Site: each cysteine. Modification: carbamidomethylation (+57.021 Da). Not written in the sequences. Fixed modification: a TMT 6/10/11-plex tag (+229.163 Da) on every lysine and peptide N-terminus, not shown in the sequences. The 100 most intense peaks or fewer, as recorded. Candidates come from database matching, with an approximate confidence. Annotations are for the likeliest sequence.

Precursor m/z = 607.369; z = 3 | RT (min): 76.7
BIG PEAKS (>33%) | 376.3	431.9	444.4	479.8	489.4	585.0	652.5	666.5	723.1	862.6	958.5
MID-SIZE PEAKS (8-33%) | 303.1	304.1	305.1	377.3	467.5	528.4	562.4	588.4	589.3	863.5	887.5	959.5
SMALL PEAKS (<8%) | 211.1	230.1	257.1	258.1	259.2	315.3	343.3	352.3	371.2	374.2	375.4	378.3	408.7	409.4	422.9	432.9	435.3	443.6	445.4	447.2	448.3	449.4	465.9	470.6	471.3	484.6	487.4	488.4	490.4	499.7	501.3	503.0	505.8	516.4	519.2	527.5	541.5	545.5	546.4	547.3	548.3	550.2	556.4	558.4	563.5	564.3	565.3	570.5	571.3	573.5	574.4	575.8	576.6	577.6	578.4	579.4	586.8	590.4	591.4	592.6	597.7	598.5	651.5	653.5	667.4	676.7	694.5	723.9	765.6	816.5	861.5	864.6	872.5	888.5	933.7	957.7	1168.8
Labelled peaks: 376.3 (y1) | 377.3 (y1 M+1) | 431.9 (y5++) | 444.4 (b7++) | 467.5 (y6++) | 479.8 (b8++) | 489.4 (y2) | 490.4 (y2 M+1) | 501.3 (b3-H2O) | 528.4 (b9++) | 585.0 (b10++) | 588.4 (b4-H2O) | 589.3 (b4-NH3) | 590.4 (b4-NH3 M+1) | 651.5 (y10++) | 652.5 (y3) | 653.5 (y3 M+1) | 666.5 (b11++) | 723.1 (b12++) | 765.6 (y4) | 816.5 (b6) | 862.6 (y5) | 863.5 (y5 M+1) | 887.5 (b7) | 888.5 (b7 M+1) | 933.7 (y6) | 958.5 (b8) | 959.5 (b8 M+1) | 1168.8 (b10)
Sequence: TSTSPIAAPLYLK
Chance of being right: 99%
Modifications: only the fixed ones
Molecular formula: C79[13C]8H144N16[15N]2O23
Calculated monoisotopic mass: 1819.0861 Da
Share of listed intensity explained: 75%
Bond coverage: 8 of 12
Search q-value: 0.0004
Neutral mass: 1819.085 Da
Order not fixed by the main ion series: T1-T3, S4-I6

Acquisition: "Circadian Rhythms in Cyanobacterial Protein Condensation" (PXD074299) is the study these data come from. Taxonomy: Synechococcus elongatus PCC 7942 = FACHB-805. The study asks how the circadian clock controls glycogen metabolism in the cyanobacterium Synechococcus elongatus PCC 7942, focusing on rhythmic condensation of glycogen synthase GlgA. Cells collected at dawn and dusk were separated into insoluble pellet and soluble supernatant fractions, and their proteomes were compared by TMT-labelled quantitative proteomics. Experimental condition: strain: PCC 7942; time: dusk; extract: soluble supernatant fraction. Proteins were proteolysed with trypsin. MS/MS on Orbitrap Fusion Lumos, fragmentation by CID. Fragment masses are of low resolution, good to about 0.5 m/z.